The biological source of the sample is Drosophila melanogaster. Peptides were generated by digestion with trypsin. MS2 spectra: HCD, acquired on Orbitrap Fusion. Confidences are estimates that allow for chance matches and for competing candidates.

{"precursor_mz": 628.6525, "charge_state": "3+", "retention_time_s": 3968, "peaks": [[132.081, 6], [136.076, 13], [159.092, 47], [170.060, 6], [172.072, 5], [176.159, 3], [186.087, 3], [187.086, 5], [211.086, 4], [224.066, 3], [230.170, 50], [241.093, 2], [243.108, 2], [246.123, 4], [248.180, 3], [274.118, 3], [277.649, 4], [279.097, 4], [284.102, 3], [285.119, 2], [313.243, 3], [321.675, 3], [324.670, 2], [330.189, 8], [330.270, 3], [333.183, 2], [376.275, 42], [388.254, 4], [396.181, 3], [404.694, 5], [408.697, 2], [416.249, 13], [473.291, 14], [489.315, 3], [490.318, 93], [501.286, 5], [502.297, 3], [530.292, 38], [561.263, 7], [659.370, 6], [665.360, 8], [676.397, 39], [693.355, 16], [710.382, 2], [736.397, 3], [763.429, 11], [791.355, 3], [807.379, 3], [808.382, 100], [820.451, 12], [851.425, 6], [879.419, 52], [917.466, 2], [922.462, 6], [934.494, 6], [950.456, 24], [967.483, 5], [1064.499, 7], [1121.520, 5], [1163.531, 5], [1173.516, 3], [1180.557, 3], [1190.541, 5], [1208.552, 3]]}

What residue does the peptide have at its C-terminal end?
K, lysine.

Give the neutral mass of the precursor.
The expression (m/z − 1.00728) × 3 evaluates to 1882.936 Da.

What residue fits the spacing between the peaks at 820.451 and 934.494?
It works out to 114.043, which fits asparagine (N) (residue mass 114.043).

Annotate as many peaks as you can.
y1 376.28, y2 490.32, y3 676.40, y4 763.43, y5 820.45, y6 934.49, b1 416.25, b2 530.29, b3 693.36, b4 808.38, b5 879.42, b6 950.46, b7 1064.50, b8 1121.52, b9 1208.55, y2-NH3 473.29, y3-NH3 659.37, y3-NH3²⁺ 330.19, y6-NH3 917.47, b4-NH3 791.36, b9-H2O 1190.54, a1 388.25, a2 502.30, a3 665.36, a5 851.43, a6 922.46, a9 1180.56, int. NG 172.07, int. AN 186.09, int. ANG 243.11, int. SW-CO 246.12, int. SW 274.12, int. YD 279.10, immonium Y 136.08, immonium W 159.09, whole tag 230.17

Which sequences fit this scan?
(+229.16)-WNYDAANGSWNK(+229.16)
How sure: firm
Close rivals: nothing close

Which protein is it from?
FGGY carbohydrate kinase domain-containing protein (Dmel\CG11594, Q9VZJ8), residues 188 to 199 (other genes whose proteins hold it: 1).